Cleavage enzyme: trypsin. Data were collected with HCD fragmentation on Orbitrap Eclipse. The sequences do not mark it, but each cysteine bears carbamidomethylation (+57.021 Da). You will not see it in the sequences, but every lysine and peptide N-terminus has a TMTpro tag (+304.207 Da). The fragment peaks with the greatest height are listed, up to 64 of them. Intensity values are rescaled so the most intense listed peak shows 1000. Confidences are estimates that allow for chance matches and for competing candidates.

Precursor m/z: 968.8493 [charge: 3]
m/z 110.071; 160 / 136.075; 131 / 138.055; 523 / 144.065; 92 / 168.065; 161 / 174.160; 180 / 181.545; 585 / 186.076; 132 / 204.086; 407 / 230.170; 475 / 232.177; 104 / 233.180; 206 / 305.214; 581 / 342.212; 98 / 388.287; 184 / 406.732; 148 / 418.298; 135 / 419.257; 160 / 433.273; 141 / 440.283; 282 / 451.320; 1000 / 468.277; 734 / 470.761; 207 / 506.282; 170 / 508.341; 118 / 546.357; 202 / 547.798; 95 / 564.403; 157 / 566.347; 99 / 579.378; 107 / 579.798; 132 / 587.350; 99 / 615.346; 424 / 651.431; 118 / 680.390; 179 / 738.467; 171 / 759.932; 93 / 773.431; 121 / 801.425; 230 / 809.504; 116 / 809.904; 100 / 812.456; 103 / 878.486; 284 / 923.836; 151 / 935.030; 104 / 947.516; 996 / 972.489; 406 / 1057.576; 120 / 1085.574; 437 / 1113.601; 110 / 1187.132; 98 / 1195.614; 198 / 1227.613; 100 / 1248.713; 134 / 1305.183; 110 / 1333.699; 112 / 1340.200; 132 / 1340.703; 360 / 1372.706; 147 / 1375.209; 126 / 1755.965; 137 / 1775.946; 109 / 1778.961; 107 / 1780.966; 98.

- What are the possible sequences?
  {"YFWGNLPGM[+15.9949]NRPLASTVNDK": "near certain, 98%"}

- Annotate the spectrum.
  Imm-Y (136.075) | tag ion (305.214) | a1 (440.283) | y1 (451.320) | b1 (468.277) | y2 (566.347) | a2 (587.350) | b2 (615.346) | y3 (680.390) | y11²⁺ (759.932) | a3 (773.431) | b3 (801.425) | prec-CH4SO³⁺ (947.516) | b5 (972.489) | a6 (1057.576) | b6 (1085.574) | b19²⁺ (1227.613) | y9 (1248.713) | y14-CH4SO (1755.965)